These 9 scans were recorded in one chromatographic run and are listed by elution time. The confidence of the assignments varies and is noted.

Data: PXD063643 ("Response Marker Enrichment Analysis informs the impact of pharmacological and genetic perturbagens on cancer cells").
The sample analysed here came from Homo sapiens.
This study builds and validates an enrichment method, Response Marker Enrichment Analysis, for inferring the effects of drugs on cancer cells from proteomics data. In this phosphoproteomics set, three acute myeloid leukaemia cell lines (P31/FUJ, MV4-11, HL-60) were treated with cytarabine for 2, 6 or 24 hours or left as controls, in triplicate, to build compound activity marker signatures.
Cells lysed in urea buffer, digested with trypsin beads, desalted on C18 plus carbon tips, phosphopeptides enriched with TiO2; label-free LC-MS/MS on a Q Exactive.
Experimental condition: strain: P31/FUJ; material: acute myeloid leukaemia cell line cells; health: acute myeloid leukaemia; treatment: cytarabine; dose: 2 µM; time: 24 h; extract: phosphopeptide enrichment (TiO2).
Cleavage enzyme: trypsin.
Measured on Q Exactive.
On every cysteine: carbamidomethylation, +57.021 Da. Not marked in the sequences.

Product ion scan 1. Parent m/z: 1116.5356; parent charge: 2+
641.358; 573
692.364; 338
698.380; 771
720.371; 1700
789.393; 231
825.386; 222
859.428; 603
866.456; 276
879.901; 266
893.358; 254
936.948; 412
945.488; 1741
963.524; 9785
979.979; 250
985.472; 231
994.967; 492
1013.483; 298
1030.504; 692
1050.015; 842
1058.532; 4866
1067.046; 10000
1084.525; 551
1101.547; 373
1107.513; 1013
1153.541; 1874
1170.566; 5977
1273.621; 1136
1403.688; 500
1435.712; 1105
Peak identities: y6 at 641.358, y7 +G at 698.380, y9 +PA at 866.456, y10 +P at 963.524, y19++ at 994.967, b7 at 859.428, b9 +GN at 1030.504, b10 +A at 1101.547, b9-NH3 at 1013.483, b10-NH3 at 1084.525, b11-H3PO4 at 1170.566, b14-H3PO4 at 1435.712, prec-H3PO4++ at 1067.046, prec-NH3++ at 1107.513
Sequence: KNLFNNQGNAS[Phospho]PPAGPSNVPK as its M+1 isotope
Reliability: 90%

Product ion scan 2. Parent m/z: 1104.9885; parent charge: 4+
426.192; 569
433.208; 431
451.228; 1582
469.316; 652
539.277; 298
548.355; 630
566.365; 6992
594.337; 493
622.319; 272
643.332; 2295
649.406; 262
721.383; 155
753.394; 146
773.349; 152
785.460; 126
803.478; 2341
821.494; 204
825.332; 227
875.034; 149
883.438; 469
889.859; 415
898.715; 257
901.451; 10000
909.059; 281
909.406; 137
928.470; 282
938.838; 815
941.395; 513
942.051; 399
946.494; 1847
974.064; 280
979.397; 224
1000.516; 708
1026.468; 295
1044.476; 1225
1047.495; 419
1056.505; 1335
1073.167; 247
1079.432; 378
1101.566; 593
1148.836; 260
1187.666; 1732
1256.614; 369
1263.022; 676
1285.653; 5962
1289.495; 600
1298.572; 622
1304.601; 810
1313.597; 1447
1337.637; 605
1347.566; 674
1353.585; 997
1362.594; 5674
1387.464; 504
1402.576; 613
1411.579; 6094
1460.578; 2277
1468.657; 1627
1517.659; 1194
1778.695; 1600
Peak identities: y4 at 469.316, y5 +P at 566.365, y8 +PGT[Phospho] at 901.451, y8++ at 451.228, y9 +V at 1000.516, y10 +T at 1101.566, y12 +PS at 1285.653, y12++ at 643.332, y6-H3PO4 at 649.406, y8-H3PO4 at 803.478, y8-H2O at 883.438, y12-H3PO4 at 1187.666, y12-H3PO4++ at 594.337, b28-H3PO4++ at 1517.659, internal-PSTVPG at 539.277
Sequence: VLPS[Phospho]ISLS[Phospho]PGPQPPKS[Phospho]PGPHSEEEDEAEPSTVPGT[Phospho]PPPKK
Reliability: 15%
Other contenders: VLPSIS[Phospho]LS[Phospho]PGPQPPKS[Phospho]PGPHSEEEDEAEPSTVPGT[Phospho]PPPKK [10%]; VLPSISLS[Phospho]PGPQPPKS[Phospho]PGPHS[Phospho]EEEDEAEPSTVPGT[Phospho]PPPKK [10%]
Localization is not certain.

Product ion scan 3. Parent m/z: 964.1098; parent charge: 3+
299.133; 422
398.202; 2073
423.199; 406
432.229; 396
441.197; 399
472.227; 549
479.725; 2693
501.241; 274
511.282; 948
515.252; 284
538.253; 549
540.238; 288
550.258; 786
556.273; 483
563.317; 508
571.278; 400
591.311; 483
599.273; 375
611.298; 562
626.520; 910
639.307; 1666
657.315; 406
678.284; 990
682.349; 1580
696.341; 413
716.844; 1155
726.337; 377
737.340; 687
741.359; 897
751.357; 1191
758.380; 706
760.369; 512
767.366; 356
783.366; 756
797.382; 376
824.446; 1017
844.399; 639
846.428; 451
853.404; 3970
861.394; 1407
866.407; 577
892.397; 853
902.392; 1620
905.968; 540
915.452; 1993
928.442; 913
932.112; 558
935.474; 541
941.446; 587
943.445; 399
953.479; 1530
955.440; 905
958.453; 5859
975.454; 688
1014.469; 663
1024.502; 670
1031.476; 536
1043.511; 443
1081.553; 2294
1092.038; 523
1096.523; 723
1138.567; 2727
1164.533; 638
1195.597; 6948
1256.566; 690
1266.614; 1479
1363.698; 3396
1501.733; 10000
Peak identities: y3 +LEH at 398.202, y4 +L at 511.282, y7 +ALE at 824.446, y8 +E at 953.479, y10 +GA at 1081.553, y11 +G at 1138.567, y12 +G at 1195.597, y13 +A at 1266.614, y14 +P at 1363.698, y14++ at 682.349, b6 at 515.252, b8 +AA at 657.315, y8-H2O at 935.474, y15-H3PO4++ at 716.844, y16-H3PO4++ at 760.369, b8-H2O at 639.307, b9-H2O at 726.337, b10-H2O at 797.382, b12-H2O at 955.440
Sequence: STAPSAAASASASAAASS[Phospho]PAGGGAEALELLEH
Reliability: 80%
Other contenders: STAPSAAASASASAAAS[Phospho]SPAGGGAEALELLEH [10%]
Localization is not certain.

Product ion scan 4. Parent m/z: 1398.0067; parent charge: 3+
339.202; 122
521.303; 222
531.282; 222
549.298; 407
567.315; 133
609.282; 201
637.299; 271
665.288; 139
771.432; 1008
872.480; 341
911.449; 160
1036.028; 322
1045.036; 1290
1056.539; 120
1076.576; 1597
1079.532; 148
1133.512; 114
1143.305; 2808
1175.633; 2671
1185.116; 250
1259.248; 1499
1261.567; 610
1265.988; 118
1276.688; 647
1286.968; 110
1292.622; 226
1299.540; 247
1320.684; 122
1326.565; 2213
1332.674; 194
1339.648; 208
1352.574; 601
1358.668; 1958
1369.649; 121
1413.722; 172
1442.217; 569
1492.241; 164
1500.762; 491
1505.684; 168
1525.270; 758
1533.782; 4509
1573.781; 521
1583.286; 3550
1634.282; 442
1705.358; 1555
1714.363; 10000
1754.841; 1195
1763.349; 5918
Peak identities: y7 at 771.432, y8 +T at 872.480, y10 +GF at 1076.576, y11 +V at 1175.633, y12 +T at 1276.688, y13 +H at 1413.722, y14 +S at 1500.762, y17++ +SYA at 911.449, y20++ +PGL at 1045.036, y27++ at 1442.217, y33++ at 1763.349, b6 at 665.288, y20-H2O++ at 1036.028, y30-H3PO4++ at 1533.782, y30-H2O++ at 1573.781, y33-H3PO4++ at 1714.363, y33-NH3++ at 1754.841, b6-H3PO4 at 567.315, b21-H3PO4++ at 1079.532
Sequence: T[Phospho]VSSPIPYTPSPSSSRPIS[Phospho]PGLSYASHTVGFTPPTSLTR as its M+2 isotope
Reliability: 35%
Other contenders: TVSS[Phospho]PIPYTPSPS[Phospho]SSRPISPGLSYASHTVGFTPPTSLTR as its M+2 isotope [20%]; T[Phospho]VSSPIPYTPS[Phospho]PSSSRPISPGLSYASHTVGFTPPTSLTR as its M+2 isotope [20%]
Localization is not certain.

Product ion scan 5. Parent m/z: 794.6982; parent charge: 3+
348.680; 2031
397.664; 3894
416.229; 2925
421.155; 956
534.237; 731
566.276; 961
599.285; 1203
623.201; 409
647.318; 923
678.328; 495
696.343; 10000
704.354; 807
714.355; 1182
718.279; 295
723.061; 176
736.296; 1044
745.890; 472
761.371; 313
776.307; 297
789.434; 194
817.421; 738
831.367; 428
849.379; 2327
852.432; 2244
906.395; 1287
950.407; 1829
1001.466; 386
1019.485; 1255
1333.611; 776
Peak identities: y4 at 416.229, y8++ at 397.664, y10 +GV at 950.407, b5 at 623.201, b6 +L at 736.296, b7 +L at 849.379, b8 +G at 906.395, b9 +I at 1019.485, b12 +EQG at 1333.611, y7-H3PO4 at 599.285, y8-H3PO4 at 696.343, y8-H2O at 776.307, y8-H3PO4++ at 348.680, y10-H3PO4 at 852.432, b6-H2O at 718.279, b7-H2O at 831.367, b9-H2O at 1001.466, internal-PYC at 421.155, internal-PYCL at 534.237, internal-PYCLL at 647.318
Sequence: SDPYCLLGIEQGVGVPGGS[Phospho]PGSR
Reliability: 90%

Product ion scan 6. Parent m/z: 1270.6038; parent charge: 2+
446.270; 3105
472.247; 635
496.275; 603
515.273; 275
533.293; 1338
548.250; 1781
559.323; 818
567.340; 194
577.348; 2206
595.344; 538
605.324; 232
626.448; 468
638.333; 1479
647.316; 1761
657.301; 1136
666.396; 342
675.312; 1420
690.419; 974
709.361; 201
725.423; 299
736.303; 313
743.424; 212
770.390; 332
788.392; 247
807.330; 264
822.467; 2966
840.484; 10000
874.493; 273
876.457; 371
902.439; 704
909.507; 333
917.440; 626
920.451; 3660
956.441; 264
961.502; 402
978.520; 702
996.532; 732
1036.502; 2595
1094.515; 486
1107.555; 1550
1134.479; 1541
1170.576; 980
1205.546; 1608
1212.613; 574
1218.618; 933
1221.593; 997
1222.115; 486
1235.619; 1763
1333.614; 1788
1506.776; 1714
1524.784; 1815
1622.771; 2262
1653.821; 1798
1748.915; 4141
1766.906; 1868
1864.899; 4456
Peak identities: y5 at 533.293, y7 +PL at 743.424, y8 +P at 840.484, y10 +SS[Phospho] at 1094.515, y15 at 1622.771, y17 +LE at 1864.899, b6 at 675.312, b7 +L at 788.392, b8 +E at 917.440, y7-H2O at 725.423, y8-H2O at 822.467, y9-H3PO4 at 909.507, y10-H3PO4 at 996.532, y11-NH3 at 1205.546, y12-H2O at 1333.614, y15-H3PO4 at 1524.784, y17-H3PO4 at 1766.906, b6-H2O at 657.301, b7-H3PO4 at 690.419, b7-H2O at 770.390, b11-H2O at 1170.576, a6 at 647.316, internal-PLSPT at 496.275
Sequence: TPS[Phospho]PLVLEGTIEQSS[Phospho]PPLSPTTK as its M+1 isotope
Reliability: 30%
Other contenders: T[Phospho]PSPLVLEGTIEQSS[Phospho]PPLSPTTK as its M+1 isotope [25%]; TPS[Phospho]PLVLEGTIEQSSPPLS[Phospho]PTTK as its M+1 isotope [15%]; T[Phospho]PSPLVLEGTIEQSSPPLS[Phospho]PTTK as its M+1 isotope [10%]
Localization is not certain.

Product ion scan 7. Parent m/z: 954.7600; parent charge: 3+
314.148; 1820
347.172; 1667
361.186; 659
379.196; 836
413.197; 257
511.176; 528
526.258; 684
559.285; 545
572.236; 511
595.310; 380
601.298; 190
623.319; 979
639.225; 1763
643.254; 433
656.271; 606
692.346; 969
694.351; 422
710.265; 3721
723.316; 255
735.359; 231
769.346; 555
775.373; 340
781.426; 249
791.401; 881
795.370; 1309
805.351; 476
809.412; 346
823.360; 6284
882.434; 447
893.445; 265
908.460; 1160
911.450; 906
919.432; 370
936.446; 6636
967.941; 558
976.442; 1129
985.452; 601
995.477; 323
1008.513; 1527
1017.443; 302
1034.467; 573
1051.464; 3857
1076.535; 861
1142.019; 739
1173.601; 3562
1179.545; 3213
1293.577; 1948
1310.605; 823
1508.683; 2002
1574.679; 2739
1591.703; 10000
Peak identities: y8 at 882.434, y10 +PP at 1076.535, y11 +P at 1173.601, b4 at 511.176, b5 +Q at 639.225, b6 +A at 710.265, b7 +L at 823.360, b8 +L at 936.446, b9 +D at 1051.464, b10 +Q at 1179.545, b11 +N at 1293.577, b13 +SQ at 1508.683, y3-H2O at 347.172, b7-H2O at 805.351, b8-NH3 at 919.432, b14-H3PO4 at 1591.703, b18-H3PO4++ at 985.452, internal-PPPS at 379.196, internal-PFSVQ at 559.285, internal-PPPSPF at 623.319
Sequence: HEDEQALLDQNSQT[Phospho]PPPSPFSVQAF
Reliability: 85%
Other contenders: HEDEQALLDQNS[Phospho]QTPPPSPFSVQAF [15%]
Localization is not certain.

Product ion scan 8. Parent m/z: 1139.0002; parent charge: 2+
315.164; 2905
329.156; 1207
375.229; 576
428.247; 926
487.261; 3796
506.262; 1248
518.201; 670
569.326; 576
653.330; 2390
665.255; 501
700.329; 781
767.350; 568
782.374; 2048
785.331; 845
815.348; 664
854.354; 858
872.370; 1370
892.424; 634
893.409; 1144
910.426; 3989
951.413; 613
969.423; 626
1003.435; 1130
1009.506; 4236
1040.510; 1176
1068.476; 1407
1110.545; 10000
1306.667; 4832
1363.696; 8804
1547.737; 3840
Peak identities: y3 +EVK at 375.229, y4 +M at 506.262, y5 +F at 653.330, y6 +E at 782.374, y7 +Q at 910.426, y8 +V at 1009.506, y9 +T at 1110.545, y11 +PV at 1306.667, y12 +G at 1363.696, b5 at 518.201, y7-H2O at 892.424, y7-NH3 at 893.409, y14-H3PO4 at 1547.737, b8-H3PO4 at 815.348, b9-H3PO4 at 872.370, b10-H3PO4 at 969.423, b11-H3PO4 at 1068.476, internal-VTVQ at 428.247
Sequence: SLDSDLS[Phospho]DGPVTVQEFMEVK as its M+1 isotope
Reliability: 95%

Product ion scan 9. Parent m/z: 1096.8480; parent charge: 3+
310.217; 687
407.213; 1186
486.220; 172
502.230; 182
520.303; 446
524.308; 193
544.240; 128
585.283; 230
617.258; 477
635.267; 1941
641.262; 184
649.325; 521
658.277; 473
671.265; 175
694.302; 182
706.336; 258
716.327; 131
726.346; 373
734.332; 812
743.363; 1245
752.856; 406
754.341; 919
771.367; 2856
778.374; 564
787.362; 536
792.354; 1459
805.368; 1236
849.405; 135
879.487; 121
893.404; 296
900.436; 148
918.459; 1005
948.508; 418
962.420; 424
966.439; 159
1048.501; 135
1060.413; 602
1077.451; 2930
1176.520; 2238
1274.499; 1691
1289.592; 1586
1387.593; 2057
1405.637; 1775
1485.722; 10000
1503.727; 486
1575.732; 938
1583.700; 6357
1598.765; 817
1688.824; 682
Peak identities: y3 +MTR at 407.213, y5 +EI at 649.325, y6 +E at 778.374, y7 +D at 893.404, y8 +S[Phospho] at 1060.413, y10 +VD at 1274.499, y11 +L at 1387.593, y11++ at 694.302, y13 +PV at 1583.700, y13++ at 792.354, b4 at 544.240, b5 +N at 658.277, b6 +I at 771.367, y8-H3PO4 at 962.420, y9-H3PO4 at 1077.451, y10-H3PO4 at 1176.520, y13-H3PO4 at 1485.722, y13-H3PO4++ at 743.363, b5-NH3 at 641.262, b6-NH3 at 754.341, internal-EENI at 486.220, internal-PVLVD at 524.308
Sequence: WVEENIP[Oxidation]SSFTDVALPVLVDS[Phospho]DEEIMTR as its M+1 isotope
Reliability: 75%